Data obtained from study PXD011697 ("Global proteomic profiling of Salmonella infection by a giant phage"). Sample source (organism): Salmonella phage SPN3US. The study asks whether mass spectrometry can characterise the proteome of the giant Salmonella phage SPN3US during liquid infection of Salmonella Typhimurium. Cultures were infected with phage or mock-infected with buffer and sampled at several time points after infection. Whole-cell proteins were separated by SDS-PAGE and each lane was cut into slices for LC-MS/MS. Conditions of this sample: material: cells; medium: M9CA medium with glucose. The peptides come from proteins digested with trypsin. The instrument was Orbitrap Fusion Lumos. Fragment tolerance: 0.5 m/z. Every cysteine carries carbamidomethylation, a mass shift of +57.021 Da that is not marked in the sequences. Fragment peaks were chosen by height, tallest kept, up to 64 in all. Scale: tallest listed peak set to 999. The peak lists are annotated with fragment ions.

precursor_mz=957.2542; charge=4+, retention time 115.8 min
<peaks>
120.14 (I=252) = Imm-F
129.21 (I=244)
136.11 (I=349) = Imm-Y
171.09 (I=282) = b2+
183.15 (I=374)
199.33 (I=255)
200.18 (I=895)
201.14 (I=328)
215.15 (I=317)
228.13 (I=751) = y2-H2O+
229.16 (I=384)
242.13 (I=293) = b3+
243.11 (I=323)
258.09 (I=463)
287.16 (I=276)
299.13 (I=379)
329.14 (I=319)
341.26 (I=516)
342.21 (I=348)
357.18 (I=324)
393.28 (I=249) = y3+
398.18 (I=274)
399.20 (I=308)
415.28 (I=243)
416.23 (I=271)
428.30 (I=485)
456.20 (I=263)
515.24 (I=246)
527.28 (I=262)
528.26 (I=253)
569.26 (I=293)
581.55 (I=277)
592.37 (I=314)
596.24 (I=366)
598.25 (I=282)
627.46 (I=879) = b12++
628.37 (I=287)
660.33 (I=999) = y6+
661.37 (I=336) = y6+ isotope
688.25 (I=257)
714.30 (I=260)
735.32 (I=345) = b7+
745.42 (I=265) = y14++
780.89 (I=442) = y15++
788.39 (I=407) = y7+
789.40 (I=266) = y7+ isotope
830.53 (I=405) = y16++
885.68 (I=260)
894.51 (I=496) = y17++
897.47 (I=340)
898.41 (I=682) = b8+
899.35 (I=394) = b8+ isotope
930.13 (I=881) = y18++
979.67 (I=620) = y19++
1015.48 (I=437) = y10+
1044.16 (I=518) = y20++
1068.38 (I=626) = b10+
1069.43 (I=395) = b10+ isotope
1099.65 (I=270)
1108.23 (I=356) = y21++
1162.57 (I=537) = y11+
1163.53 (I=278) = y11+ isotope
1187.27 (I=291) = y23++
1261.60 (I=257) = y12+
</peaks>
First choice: VAALHDQYGINAAQSAQEVAQVADIVFGAVKPGIM(ox)VK at M+1, 55%; or VAALHDQYGIN(deam)AAQSAQEVAQVADIVFGAVKPGIM(ox)VK, 15%; or VAALHDQYGINAAQ(deam)SAQEVAQVADIVFGAVKPGIM(ox)VK, 10%